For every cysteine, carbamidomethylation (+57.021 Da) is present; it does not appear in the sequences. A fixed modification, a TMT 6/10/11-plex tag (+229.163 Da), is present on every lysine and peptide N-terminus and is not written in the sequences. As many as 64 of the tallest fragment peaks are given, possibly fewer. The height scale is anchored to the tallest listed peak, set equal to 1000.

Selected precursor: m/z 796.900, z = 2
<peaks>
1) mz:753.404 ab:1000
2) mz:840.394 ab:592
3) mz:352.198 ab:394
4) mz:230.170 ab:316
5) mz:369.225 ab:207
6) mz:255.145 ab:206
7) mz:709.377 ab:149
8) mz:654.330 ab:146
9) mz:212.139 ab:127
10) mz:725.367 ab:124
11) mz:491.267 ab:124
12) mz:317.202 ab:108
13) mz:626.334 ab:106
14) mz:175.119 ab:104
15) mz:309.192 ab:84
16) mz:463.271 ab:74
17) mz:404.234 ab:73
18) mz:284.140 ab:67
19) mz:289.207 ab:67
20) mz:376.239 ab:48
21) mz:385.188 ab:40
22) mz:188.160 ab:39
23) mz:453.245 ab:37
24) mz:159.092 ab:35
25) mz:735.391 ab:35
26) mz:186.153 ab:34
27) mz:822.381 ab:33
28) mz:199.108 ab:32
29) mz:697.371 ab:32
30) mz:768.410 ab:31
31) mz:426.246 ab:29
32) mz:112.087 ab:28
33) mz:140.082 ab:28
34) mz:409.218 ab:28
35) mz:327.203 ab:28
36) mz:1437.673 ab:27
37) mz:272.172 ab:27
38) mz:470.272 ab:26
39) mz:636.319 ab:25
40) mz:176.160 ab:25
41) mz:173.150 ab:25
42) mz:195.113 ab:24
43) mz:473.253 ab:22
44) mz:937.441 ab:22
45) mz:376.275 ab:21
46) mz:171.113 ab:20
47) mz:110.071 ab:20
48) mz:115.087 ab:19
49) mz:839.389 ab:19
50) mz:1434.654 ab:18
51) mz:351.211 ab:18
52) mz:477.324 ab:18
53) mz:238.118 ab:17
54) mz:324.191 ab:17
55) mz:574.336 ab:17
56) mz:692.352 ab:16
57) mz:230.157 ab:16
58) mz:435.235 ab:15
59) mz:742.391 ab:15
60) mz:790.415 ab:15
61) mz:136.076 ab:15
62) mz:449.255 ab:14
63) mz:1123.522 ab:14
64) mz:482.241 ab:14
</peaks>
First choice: SSSYADPWTPPR
How sure: 99%
Mods: only the fixed ones
Formula: C69[13C]4H106N17[15N]O22
Source protein: Actin-binding LIM protein 3 (ABLIM3, O94929)
Residues whose order the peaks leave open: none
Peak identities:
  112.087 imm(R-NH3)
  136.076 imm(Y)
  159.092 imm(W)
  171.113 int TP-CO
  175.119 y1
  195.113 int PP
  199.108 int TP
  230.170 tag ion
  255.145 y2-NH3
  272.172 y2
  284.140 int PW
  289.207 a1
  317.202 b1
  351.211 y3-H2O
  352.198 y3-NH3
  369.225 y3
  376.239 a2
  385.188 int PWT
  404.234 b2
  453.245 y4-NH3
  463.271 a3
  470.272 y4
  473.253 b3-H2O
  482.241 int PWTP
  491.267 b3
  626.334 a4
  636.319 b4-H2O
  654.330 b4
  697.371 a5
  725.367 b5
  735.391 y6-H2O
  753.404 y6
  822.381 b6-H2O
  840.394 b6
  937.441 b7
  1123.522 b8

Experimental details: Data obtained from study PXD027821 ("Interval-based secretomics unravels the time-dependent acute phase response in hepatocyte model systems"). Sampled organism(s): Homo sapiens. Conditions of this sample: material: secretome (cell culture supernatant). Digest: trypsin. Acquisition was done on Q Exactive.